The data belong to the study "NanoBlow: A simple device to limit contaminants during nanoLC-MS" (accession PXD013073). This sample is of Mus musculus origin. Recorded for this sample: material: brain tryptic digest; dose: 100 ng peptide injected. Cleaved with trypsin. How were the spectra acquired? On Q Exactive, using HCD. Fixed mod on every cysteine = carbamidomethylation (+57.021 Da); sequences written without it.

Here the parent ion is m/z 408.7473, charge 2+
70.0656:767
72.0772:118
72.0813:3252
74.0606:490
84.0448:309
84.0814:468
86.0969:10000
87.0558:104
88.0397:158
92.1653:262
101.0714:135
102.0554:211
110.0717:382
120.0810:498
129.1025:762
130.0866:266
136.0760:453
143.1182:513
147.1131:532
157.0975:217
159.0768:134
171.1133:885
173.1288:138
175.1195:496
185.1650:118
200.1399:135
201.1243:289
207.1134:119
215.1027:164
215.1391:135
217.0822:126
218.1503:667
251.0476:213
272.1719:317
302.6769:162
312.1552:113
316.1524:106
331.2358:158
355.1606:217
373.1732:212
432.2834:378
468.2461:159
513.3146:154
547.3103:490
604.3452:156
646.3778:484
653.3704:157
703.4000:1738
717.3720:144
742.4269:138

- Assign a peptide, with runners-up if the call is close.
    LGVDTIAK [confident, 99%]

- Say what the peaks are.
  147.1131 (y_1) | 218.1503 (y_2) | 331.2358 (y_3) | 432.2834 (y_4) | 547.3103 (y_5) | 646.3778 (y_6) | 703.4000 (y_7) | 171.1133 (b_2) | 129.1025 (y_1-H2O) | 130.0866 (y_1-NH3) | 200.1399 (y_2-H2O) | 201.1243 (y_2-NH3) | 468.2461 (b_5-H2O) | 143.1182 (a_2) | 157.0975 (internal-GV) | 215.1027 (internal-VD) | 215.1391 (internal-TI) | 217.0822 (internal-DT) | 316.1524 (internal-VDT) | 373.1732 (internal-GVDT) | 72.0813 (imm V) | 74.0606 (imm T) | 84.0814 (imm K-NH3) | 86.0969 (imm L/I) | 88.0397 (imm D)

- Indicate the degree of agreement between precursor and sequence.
  Referenced to the computed m/z of 408.7449, the error is +5.8 ppm.